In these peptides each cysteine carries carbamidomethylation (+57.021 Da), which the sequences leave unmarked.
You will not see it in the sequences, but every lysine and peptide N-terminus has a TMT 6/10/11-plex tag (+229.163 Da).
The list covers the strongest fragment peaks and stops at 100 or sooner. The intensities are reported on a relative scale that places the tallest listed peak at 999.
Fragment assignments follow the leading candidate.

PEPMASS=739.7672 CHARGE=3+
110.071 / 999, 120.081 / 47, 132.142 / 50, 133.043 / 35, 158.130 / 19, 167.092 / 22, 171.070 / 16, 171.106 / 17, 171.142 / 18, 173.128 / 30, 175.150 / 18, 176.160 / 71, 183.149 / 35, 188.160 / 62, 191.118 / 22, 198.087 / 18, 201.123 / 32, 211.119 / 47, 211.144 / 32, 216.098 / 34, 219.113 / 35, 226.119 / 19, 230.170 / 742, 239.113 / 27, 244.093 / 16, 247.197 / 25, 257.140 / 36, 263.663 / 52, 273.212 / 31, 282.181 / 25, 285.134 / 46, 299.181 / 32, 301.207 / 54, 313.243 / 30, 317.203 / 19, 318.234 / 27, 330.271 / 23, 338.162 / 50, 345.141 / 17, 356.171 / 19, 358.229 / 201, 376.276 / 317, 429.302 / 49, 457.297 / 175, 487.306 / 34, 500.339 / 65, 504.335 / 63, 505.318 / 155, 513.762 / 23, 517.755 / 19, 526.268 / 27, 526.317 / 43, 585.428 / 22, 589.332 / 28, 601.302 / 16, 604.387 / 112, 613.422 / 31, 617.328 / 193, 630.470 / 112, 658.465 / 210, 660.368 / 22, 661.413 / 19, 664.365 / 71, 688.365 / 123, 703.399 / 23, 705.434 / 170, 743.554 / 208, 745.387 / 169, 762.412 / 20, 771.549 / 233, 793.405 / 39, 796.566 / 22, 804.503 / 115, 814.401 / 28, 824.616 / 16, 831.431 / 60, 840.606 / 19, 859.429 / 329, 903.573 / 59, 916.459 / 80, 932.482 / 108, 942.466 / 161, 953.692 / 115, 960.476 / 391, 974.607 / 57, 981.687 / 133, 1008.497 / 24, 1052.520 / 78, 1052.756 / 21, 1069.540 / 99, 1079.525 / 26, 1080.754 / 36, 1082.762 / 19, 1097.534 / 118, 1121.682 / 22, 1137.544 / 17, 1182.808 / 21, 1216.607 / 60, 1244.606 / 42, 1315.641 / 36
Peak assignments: 376.276: y1, 504.335: y2, 664.365: y3, 793.405: y4, 1137.544: y7, 301.207: b1, 658.465: b2, 771.549: b3, 981.687: b5, 1080.754: b6, 487.306: y2-NH3, 273.212: a1, 630.470: a2, 743.554: a3, 953.692: a5, 1052.756: a6, 133.043: immonium C(cam), 230.170: intact tag
Suggested sequence: AKIPLVTNEECQK
How sure: 99%
Mods: only the fixed ones
Chemical formula: C89[13C]12H172N21[15N]3O28S
Calculated mass: 2216.2807 Da
Precursor error: -0.4 ppm
Bonds covered: 9 of 12
Protein: Coagulation factor XI (F11, P03951)
Protein's organism: Homo sapiens
Neutral mass: 2216.280 Da

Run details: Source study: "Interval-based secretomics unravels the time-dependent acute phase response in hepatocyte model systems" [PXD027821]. Source species: Homo sapiens. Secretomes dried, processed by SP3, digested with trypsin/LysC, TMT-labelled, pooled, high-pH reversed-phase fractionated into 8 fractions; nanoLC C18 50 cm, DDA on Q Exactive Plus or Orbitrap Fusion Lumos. Conditions of this sample: material: secretome (cell culture supernatant). Proteolysis was carried out with trypsin.